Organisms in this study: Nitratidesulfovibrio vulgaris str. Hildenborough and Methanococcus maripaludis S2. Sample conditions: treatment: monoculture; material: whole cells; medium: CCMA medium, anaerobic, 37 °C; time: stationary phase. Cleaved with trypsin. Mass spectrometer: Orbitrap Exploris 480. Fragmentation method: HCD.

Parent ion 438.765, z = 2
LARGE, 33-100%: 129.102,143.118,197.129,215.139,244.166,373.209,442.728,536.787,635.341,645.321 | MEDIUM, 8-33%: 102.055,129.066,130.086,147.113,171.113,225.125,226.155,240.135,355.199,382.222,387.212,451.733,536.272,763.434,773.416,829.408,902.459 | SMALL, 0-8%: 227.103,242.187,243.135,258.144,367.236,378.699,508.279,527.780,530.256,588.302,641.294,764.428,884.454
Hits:
1. LKVYPEK	0.99
Modified residues: none | Chemical formula: C42H69N9O11 | Theoretical neutral mass: 875.5117 Da | Matched intensity: 34% | Bonds covered: 5 of 6 | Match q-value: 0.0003 | From protein: Tungsten containing formylmethanofuran dehydrogenase, subunit G (fwdG, Q6LXV0) | Protein's organism: Methanococcus maripaludis | Observed mass: 875.515 Da | Order not shown by the fragments: P5-E6
Peak annotations: y1-H2O (129.102), y3 (373.209), y5 (635.341), y4 (536.272), y1 (147.113), y6^2 (382.222), Imm-E (102.055), y6 (763.434), y3-H2O (355.199), y1-NH3 (130.086), b2 (242.187), y2-H2O (258.144)
Probably co-isolated: EIGIEKGSQEPK (3+, m/z 438.90): b2 (243.135), y2 (244.166), y5 (588.302), y6 (645.321), y7 (773.416), y8 (902.459)